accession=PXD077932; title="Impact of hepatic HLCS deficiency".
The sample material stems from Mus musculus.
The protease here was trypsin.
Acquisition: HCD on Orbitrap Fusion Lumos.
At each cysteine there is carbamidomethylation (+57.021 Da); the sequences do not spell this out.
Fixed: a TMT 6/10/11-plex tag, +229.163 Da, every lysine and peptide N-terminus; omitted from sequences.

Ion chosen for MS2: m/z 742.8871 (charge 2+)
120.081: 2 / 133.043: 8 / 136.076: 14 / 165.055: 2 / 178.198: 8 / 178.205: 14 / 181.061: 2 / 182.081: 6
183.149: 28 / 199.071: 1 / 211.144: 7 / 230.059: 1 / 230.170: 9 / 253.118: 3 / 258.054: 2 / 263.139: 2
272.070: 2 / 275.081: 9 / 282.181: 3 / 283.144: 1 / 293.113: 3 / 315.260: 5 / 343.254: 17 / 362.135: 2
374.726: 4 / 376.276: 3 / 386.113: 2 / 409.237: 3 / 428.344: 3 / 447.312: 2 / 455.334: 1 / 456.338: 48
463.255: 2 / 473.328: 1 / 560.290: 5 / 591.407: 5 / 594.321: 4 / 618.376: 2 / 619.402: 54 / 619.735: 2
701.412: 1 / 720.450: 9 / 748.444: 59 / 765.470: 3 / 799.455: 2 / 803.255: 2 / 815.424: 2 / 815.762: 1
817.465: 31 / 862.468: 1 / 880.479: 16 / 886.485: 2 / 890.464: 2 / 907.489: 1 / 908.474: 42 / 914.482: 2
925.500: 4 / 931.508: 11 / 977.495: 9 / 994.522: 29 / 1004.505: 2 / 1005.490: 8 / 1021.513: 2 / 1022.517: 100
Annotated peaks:
- 182.08: y1 +Y
- 253.12: y2 +A
- 463.26: y4 +PI
- 343.25: b1 +L
- 456.34: b2 +L
- 619.40: b3 +Y
- 748.44: b4 +E
- 908.47: b5 +C
- 1022.52: b6 +N
- 890.46: b5-H2O
- 1004.51: b6-H2O
- 1005.49: b6-NH3
- 315.26: a1
- 428.34: a2
- 591.41: a3
- 720.45: a4
- 880.48: a5
- 994.52: a6
- 183.15: internal PI-CO
- 211.14: internal PI
- 275.08: internal CN
- 282.18: internal PIA
- 293.11: internal YE
- 133.04: immonium C(cam)
- 136.08: immonium Y
- 230.17: intact tag
Proposed peptides: {"LLYECNPIAY": "very strong, 99%"}
PTMs: only the fixed ones; Monoisotopic mass: 1483.7584 Da; Precursor error: +0.8 ppm; Intensity explained: 78%; Bonds covered: 8 of 9; Measured neutral mass: 1483.760 Da; Residues the ladder does not order: P7-I8